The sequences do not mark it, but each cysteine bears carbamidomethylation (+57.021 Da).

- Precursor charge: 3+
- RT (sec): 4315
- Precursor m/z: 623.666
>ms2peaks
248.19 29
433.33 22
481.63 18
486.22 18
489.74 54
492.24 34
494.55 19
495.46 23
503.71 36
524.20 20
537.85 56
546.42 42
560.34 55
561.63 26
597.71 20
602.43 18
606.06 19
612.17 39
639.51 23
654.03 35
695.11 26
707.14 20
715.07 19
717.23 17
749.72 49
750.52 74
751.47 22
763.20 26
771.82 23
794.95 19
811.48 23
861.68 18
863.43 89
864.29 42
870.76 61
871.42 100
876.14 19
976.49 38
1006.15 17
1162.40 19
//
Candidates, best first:
- KTDKAYWLLEEMLTK (prob. 99%)
Mods: none
Chemical formula: C86H137N19O25S
Calculated monoisotopic mass: 1867.9754 Da
Explained intensity: 43%
Bond coverage: 7 of 14
Species: Homo sapiens
Observed mass: 1867.976 Da
Residues the ladder does not order: T2-D3, K4-W7, M12-L13, T14-K15
Annotated peaks:
* 248.19 = y2
* 492.24 = y4
* 750.52 = y6
* 863.43 = y7
* 976.49 = y8
* 763.20 = y12++
* 871.42 = y14++
* 503.71 = b8++
* 560.34 = b9++
* 811.48 = b13++ or y13-H2O++
* 751.47 = y6 iso1
* 864.29 = y7 iso1

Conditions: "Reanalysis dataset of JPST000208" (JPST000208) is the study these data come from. Biological source: Homo sapiens. SILAC-labelled cell lysates (SW480 light, SW620 heavy) mixed, digested, separated by strong cation exchange fractionation followed by reversed-phase nanoLC-MS/MS with CID on an LTQ Orbitrap Velos. Sample conditions: material: cultured cells; health: colorectal cancer; mixed cell lines: SW480 (non-metastatic) and SW620 (metastatic). Enzyme: trypsin. Spectrometer: LTQ Orbitrap Velos. Fragment m/z values are accurate only to about 0.5.